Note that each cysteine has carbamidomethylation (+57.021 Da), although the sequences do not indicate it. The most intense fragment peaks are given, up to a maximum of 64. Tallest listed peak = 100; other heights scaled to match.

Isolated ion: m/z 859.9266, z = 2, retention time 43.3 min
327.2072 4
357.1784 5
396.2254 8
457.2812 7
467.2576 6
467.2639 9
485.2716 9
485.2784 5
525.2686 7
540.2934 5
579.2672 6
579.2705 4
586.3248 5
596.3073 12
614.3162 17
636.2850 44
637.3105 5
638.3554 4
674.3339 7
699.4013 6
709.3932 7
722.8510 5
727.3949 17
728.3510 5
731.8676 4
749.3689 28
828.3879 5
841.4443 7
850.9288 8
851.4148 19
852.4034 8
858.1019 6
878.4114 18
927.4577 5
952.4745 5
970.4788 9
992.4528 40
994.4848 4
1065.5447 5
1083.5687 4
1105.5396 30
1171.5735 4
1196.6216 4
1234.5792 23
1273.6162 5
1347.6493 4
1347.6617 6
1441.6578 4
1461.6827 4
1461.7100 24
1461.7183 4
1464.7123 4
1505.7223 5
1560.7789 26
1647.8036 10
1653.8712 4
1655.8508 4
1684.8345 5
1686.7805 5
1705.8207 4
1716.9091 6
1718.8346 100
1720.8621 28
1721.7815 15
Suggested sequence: ASVGGLEINEIGGM(ox)MPK (prob. 55%); or ASVGGLEINEIGGMM(ox)PK (prob. 45%)
Same sequence; the site is what is uncertain.
Protein: Aminotransferase class I/II-fold pyridoxal phosphate-dependent enzyme (D1632_11650, A0A3M7L6C9)
Measured neutral mass: 1717.839 Da
Ion assignments under the best match: 357.1784 internal EIN | 467.2639 b_6-H2O | 485.2716 b_6 | 579.2672 y_5 | 596.3073 b_7-H2O | 614.3162 b_7 | 636.2850 y_6 | 674.3339 y_12 2+ | 699.4013 a_8 | 709.3932 b_8-H2O | 722.8510 y_14-NH3 2+ | 727.3949 b_8 | 749.3689 y_7 | 841.4443 b_9 | 850.9288 prec-H2O 2+ | 851.4148 prec-NH3 2+ | 878.4114 y_8 | 952.4745 b_10-H2O | 970.4788 b_10 | 992.4528 y_9 | 1083.5687 b_11 | 1105.5396 y_10 | 1234.5792 y_11 | 1347.6617 y_12 | 1461.7100 y_14 | 1560.7789 y_15 | 1647.8036 y_16

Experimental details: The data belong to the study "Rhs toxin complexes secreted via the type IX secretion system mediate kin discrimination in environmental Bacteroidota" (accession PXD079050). The biological source of the sample is Chryseobacterium nematophagum. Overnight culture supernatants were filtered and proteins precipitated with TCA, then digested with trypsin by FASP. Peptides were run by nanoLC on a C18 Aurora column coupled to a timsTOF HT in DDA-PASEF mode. Sample conditions: material: culture supernatant (secreted proteins); time: overnight culture; extract: TCA precipitation. Digest: trypsin. MS instrument: timsTOF HT.